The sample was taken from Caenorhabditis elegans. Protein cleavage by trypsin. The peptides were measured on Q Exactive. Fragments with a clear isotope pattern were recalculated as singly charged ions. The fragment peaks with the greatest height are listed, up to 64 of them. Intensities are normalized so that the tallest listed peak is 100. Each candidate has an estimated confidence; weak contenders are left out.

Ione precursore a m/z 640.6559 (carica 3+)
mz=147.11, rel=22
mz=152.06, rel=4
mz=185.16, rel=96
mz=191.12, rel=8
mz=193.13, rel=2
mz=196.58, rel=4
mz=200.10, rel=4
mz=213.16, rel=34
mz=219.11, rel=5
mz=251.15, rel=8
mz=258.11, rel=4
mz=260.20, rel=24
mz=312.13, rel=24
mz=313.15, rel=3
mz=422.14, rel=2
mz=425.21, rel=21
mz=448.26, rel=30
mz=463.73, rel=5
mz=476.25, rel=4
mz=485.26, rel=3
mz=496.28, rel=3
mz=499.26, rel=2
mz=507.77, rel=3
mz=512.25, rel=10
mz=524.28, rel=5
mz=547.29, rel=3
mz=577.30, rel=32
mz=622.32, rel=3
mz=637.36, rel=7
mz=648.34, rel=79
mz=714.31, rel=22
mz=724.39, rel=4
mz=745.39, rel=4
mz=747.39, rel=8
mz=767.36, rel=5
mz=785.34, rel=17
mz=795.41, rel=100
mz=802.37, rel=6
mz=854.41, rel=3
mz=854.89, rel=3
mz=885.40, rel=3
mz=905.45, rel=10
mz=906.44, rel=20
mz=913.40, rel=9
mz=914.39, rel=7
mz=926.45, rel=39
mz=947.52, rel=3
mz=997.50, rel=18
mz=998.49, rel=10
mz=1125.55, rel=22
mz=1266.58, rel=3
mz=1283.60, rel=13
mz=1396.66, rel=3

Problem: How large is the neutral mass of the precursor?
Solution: It is 1918.946 Da, since (m/z − 1.00728) × 3 gives that value.

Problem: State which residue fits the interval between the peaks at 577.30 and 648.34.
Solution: Here the gap is 71.04, a match for alanine (A) with its residue mass of 71.04.

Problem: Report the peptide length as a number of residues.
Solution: Residue count: 18.

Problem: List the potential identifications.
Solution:
* LVSSHLSSDAQFAEGMLK | 99%

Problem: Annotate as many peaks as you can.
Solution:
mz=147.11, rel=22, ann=y1
mz=152.06, rel=4, ann=unknown
mz=185.16, rel=96, ann=a2
mz=191.12, rel=8, ann=int(FA-CO)
mz=193.13, rel=2, ann=unknown
mz=196.58, rel=4, ann=unknown
mz=200.10, rel=4, ann=int(AQ)
mz=213.16, rel=34, ann=b2
mz=219.11, rel=5, ann=int(FA)
mz=251.15, rel=8, ann=int(HL)
mz=258.11, rel=4, ann=int(AEG)
mz=260.20, rel=24, ann=y2
mz=312.13, rel=24, ann=int(SSH)
mz=313.15, rel=3, ann=unknown
mz=422.14, rel=2, ann=unknown
mz=425.21, rel=21, ann=int(SSHL)
mz=448.26, rel=30, ann=y4
mz=463.73, rel=5, ann=b9++
mz=476.25, rel=4, ann=unknown
mz=485.26, rel=3, ann=unknown
mz=496.28, rel=3, ann=a5
mz=499.26, rel=2, ann=b10++
mz=507.77, rel=3, ann=unknown
mz=512.25, rel=10, ann=unknown
mz=524.28, rel=5, ann=b5
mz=547.29, rel=3, ann=unknown
mz=577.30, rel=32, ann=y5
mz=622.32, rel=3, ann=unknown
mz=637.36, rel=7, ann=b6
mz=648.34, rel=79, ann=y6
mz=714.31, rel=22, ann=unknown
mz=724.39, rel=4, ann=b7
mz=745.39, rel=4, ann=unknown
mz=747.39, rel=8, ann=unknown
mz=767.36, rel=5, ann=y14++
mz=785.34, rel=17, ann=unknown
mz=795.41, rel=100, ann=y7
mz=802.37, rel=6, ann=y15-NH3++
mz=854.41, rel=3, ann=y16++
mz=854.89, rel=3, ann=unknown
mz=885.40, rel=3, ann=unknown
mz=905.45, rel=10, ann=y8-H2O
mz=906.44, rel=20, ann=y8-NH3
mz=913.40, rel=9, ann=unknown
mz=914.39, rel=7, ann=unknown
mz=926.45, rel=39, ann=b9
mz=947.52, rel=3, ann=unknown
mz=997.50, rel=18, ann=b10
mz=998.49, rel=10, ann=unknown
mz=1125.55, rel=22, ann=b11
mz=1266.58, rel=3, ann=y12-NH3
mz=1283.60, rel=13, ann=y12
mz=1396.66, rel=3, ann=y13

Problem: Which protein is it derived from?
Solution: 26S proteasome non-ATPase regulatory subunit 3 (rpn-3, Q04908), residues 76 to 93.

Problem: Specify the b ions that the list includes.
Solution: b2, b5, b6, b7, b9, b10 and b11.

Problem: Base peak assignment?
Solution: The signal at m/z 795.41 corresponds to y7, namely the last 7 residues (FAEGMLK), charge 1+.

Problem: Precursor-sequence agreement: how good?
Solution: Compared with the calculated m/z (640.6559), the error amounts to 0.0 ppm.